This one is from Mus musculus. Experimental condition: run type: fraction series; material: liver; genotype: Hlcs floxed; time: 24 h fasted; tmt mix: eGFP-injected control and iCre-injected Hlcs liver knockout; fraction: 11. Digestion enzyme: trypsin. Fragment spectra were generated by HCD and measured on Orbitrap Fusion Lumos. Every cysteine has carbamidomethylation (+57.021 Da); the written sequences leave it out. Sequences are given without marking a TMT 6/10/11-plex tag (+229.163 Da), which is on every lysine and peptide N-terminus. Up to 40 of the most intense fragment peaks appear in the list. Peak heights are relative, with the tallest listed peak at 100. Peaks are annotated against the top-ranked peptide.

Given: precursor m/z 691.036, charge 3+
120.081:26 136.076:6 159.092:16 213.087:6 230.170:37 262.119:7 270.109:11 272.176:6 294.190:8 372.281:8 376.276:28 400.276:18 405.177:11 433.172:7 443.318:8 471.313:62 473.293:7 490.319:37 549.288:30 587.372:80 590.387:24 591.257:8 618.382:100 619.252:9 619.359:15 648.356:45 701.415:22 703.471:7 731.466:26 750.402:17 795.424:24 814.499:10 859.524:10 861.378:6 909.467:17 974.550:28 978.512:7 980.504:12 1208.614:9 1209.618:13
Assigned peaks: 648.356 b4; 230.170 intact tag; 490.319 y2; 549.288 b3; 376.276 y1; 120.081 imm. F; 795.424 b5; 909.467 b6; 750.402 y4; 619.359 y3; 1209.618 b9 13C; 980.504 b7; 1208.614 b9; 473.293 y2-17; 978.512 y6
What it could be:
1. GFDVFNALDLMENK (99%)
Mods: only the fixed ones
Molecular formula: C88[13C]8H149N19[15N]2O27S
Share of listed intensity explained: 39%
Neutral mass: 2070.086 Da
Residues whose order the peaks leave open: G1-D3
Probably mixed in: GLAFIQDPDGYWIEILNPNK (4+), giving 400.276 b2; 471.313 b3; 587.372 y3; 618.382 b4; 701.415 y4; 731.466 b5; 814.499 y5; 859.524 b6; 974.550 b7